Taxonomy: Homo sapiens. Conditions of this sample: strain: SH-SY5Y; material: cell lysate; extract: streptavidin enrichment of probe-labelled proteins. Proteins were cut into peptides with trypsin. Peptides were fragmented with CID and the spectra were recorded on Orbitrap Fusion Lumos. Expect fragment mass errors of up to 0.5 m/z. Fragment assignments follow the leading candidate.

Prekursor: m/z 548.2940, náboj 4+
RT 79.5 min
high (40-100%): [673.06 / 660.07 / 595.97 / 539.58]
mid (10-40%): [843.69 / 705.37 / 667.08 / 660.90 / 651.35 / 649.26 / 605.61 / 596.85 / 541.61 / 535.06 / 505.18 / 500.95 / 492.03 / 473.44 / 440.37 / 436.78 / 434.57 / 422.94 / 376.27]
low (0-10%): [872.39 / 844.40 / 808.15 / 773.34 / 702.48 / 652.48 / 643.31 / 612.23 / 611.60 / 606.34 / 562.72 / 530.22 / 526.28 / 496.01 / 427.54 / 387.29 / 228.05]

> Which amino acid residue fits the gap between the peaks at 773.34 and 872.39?
A difference of 99.05 is observed; it matches valine (V), residue mass 99.07.

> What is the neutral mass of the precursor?
Multiplying (m/z − 1.00728) by 4 gives a neutral mass of 2189.147 Da.

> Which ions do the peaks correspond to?
b3-H2O 228.05; y1 376.27; b7(2+) 387.29; b8(2+) 436.78; y9(3+) 440.37; y10(3+) 473.44; y6(2+) or b13(3+) 496.01; b9(2+) 500.95; y2 505.18; b15(3+) 562.72; y8(2+) 595.97; y13(3+) 611.60; y14(3+) 649.26; y9(2+) 660.07; y15(3+) 673.06; y4 705.37; b7 773.34; b14(2+) 808.15; b15(2+) 843.69; b8 872.39

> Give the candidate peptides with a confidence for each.
SSALREEVQSLREEAEK(+229.16)
Certainty: 0.99

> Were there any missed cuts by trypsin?
No cut occurred after R5 and R12, so the count is 2.